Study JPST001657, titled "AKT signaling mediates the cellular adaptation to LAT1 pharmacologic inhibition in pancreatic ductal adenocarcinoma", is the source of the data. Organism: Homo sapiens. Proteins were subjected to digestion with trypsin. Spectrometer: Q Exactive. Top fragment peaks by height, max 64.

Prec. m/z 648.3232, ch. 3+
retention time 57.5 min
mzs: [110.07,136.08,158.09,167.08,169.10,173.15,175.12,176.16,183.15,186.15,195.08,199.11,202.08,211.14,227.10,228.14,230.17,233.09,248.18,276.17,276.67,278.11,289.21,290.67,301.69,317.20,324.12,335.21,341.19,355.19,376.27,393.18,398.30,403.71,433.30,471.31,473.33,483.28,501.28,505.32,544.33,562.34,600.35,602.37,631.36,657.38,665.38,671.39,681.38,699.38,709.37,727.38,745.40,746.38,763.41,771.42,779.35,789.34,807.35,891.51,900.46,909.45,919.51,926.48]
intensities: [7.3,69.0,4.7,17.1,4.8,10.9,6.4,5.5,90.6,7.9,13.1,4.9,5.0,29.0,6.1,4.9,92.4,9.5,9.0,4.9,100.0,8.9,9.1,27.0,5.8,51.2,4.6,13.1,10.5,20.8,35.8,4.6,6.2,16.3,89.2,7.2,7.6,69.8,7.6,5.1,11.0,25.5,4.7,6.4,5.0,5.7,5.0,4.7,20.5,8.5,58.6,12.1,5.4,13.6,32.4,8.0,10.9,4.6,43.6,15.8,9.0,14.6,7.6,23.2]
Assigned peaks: 376.27 -> y1+ +K[TMT6plex]; 433.30 -> y2+ +G; 562.34 -> y3+ +E; 763.41 -> y5+ +NS; 926.48 -> y6+ +Y; 317.20 -> b1+ +[TMT6plex]-S; 807.35 -> b5+; 544.33 -> y3-H2O+; 631.36 -> y4-H2O+; 745.40 -> y5-H2O+; 746.38 -> y5-NH3+; 909.45 -> y6-NH3+; 483.28 -> b3-H3PO4+; 709.37 -> b5-H3PO4+; 789.34 -> b5-H2O+; 919.51 -> b7-H3PO4+; 289.21 -> a1+; 779.35 -> a5+; 183.15 -> int PI-CO; 199.11 -> int PE-CO; 202.08 -> int NS; 211.14 -> int PI; 227.10 -> int PE; 278.11 -> int YN; 136.08 -> Y immonium; 230.17 -> tag ion
What it could be:
  [TMT6plex]-SPS[Phospho]PEPIYNSEGK[TMT6plex] (confident)
Modified residues: a TMT 6/10/11-plex tag on the N-terminus, phosphorylation on S3 and a TMT 6/10/11-plex tag on K13; Precursor mass error: -0.7 ppm; Intensity explained: 65%; Cleavages seen: 7 of 12; Taxon: Homo sapiens; Measured neutral mass: 1941.948 Da